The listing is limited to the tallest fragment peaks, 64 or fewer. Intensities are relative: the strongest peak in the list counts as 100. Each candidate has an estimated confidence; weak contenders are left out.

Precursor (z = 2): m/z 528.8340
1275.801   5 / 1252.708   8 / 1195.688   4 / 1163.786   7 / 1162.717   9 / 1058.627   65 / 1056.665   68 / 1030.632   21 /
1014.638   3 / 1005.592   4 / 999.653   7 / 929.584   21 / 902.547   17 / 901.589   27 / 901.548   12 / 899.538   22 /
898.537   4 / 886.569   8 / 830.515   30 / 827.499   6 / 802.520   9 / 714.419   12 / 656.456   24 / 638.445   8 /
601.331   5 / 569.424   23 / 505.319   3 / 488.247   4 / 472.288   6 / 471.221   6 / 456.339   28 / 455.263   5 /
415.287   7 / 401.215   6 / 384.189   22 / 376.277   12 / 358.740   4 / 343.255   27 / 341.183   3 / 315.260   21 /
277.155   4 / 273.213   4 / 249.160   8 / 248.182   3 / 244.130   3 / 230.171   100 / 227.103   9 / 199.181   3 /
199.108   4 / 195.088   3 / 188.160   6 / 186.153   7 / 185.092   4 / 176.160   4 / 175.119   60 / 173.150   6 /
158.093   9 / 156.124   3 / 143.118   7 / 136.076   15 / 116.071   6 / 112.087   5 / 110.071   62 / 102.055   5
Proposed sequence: [+229.1629]-ILLSPER 0.98
Modifications: a TMT 6/10/11-plex tag on the N-terminus | Formula: C45[13C]4H86N11[15N]O13 | Calculated mass: 1055.6542 Da | Precursor error: -0.7 ppm | Explained intensity: 47% | Bonds covered: 5 of 6 | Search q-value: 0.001 | From protein: DNA-directed RNA polymerase II subunit RPB1 (POLR2A, P24928) | Location: 214-220 | Organism: Homo sapiens | Order taken from the database: P5-E6
Annotated peaks:
E immonium 102.055
R-NH3 immonium 112.087
y1-NH3 158.093
y1 175.119
tag ion 230.171
a1 315.260
b1 343.255
y3-NH3 384.189
y3 401.215
b2 456.339
y4-NH3 471.221
y4 488.247
b3 569.424
y5 601.331
b4-H2O 638.445
b4 656.456
y6 714.419
precursor 1056.665

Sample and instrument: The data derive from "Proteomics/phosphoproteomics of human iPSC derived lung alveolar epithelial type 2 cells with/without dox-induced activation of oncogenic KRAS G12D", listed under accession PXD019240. The sample originates from Homo sapiens. Sample conditions: strain: iPSC line with NKX2-1 GFP and SFTPC tdTomato reporters; material: iPSC-derived alveolar epithelial type 2 cells; genotype: doxycycline-inducible KRAS G12D in AAVS1; extract: whole proteome; tmt mix: doxycycline vs vehicle. Proteolysis: trypsin. Data acquired on Q Exactive HF-X. Note that fragments of known charge are reported as if singly charged.